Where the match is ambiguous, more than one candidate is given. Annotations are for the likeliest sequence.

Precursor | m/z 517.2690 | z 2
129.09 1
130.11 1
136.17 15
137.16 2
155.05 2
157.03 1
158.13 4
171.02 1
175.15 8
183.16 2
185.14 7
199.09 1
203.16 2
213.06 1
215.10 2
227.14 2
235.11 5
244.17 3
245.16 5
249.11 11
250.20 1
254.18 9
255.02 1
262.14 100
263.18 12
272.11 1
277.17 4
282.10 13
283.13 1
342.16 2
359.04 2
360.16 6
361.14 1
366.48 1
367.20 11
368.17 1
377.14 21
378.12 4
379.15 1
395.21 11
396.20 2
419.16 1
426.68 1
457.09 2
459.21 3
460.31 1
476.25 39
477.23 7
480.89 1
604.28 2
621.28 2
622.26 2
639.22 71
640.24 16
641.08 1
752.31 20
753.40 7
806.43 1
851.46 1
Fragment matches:
  175.15 y(1) +R
  262.14 y(2) +S
  377.14 y(3) +D
  476.25 y(4) +V
  639.22 y(5) +Y
  752.31 y(6) +L
  183.16 b(2) +(-17.03)-QA
  282.10 b(3) +V
  395.21 b(4) +L
  158.13 y(1)-NH3
  244.17 y(2)-H2O
  245.16 y(2)-NH3
  360.16 y(3)-NH3
  459.21 y(4)-NH3
  622.26 y(5)-NH3
  254.18 a(3)
  367.20 a(4)
  136.17 Y immonium
  361.14 y(3)-NH3+i
  396.20 b(4)+i
  460.31 y(4)-NH3+i
  477.23 y(4)+i
  640.24 y(5)+i
  753.40 y(6)+i
Ranking:
  (-17.03)-QAVLYVDSR, near certain, 99%
Chemical formula: C46H72N12O15 | Precursor mass error: -0.5 ppm | Backbone bonds with an ion: 7 of 8 | Source protein: Ketimine reductase mu-crystallin (Crym, Q9QYU4) | Location: 242-250 | Neutral mass: 1032.523 Da | Order not fixed by the main ion series: Q1-A2

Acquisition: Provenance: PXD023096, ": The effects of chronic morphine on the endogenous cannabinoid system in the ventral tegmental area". Sample from Rattus norvegicus. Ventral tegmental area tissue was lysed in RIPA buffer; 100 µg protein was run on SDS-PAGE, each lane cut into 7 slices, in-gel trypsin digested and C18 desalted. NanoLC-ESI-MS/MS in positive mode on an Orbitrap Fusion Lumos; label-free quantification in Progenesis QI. Instrument for these spectra: Orbitrap Fusion Lumos. Low-resolution MS/MS; allow 0.5 m/z on fragment masses.